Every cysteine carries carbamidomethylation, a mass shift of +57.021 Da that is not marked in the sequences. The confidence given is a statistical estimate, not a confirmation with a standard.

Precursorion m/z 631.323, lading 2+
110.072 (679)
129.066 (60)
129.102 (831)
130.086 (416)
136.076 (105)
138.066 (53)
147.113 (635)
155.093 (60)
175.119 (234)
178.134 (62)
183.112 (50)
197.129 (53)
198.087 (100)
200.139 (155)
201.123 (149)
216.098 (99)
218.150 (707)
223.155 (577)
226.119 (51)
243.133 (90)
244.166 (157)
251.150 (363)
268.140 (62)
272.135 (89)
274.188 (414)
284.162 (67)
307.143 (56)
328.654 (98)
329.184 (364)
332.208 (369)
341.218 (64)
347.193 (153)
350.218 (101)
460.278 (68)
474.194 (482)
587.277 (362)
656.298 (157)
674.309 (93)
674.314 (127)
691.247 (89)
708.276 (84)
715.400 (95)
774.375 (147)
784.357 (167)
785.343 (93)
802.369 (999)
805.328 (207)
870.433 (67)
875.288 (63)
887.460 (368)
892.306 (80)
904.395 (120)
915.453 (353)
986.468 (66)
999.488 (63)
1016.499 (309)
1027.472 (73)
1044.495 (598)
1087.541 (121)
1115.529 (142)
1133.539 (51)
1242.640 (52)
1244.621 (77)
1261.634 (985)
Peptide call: RDSDISQIEAK (near certain)
Mods: none
Explained intensity: 66%
Bond coverage: 8 of 10
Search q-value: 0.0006
Order taken from the database: R1-D2, S3-D4
Assignments: y1-H2O 129.102; y1-NH3 130.086; y1 147.113; internal SQ-H2O 198.087; y2-H2O 200.139; y2-NH3 201.123; internal SQ 216.098; y2 218.150; internal IE 243.133; b2 272.135; b6-H2O^2 328.654; y3-H2O 329.184; y3 347.193; y4 460.278; b4 474.194; b5 587.277; b6-H2O 656.298; b6 674.309; a7 774.375; b7-H2O 784.357; b7-NH3 785.343; b7 802.369; a8 887.460; b8 915.453; a9 1016.499; b9-NH3 1027.472; b9 1044.495; a10 1087.541; b10 1115.529; precursor 1261.634

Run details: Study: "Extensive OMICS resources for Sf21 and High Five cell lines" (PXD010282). Organisms in this study: Spodoptera frugiperda and Trichoplusia ni. Recorded for this sample: strain: Sf21; material: cells; extract: tryptic peptides, high pH reversed-phase prefractionated; method: MaxQuant Andromeda peak list, HCD FTMS. Digestion of the proteins employed trypsin. Fragment peaks have been charge-reduced to 1+ wherever their charge could be determined.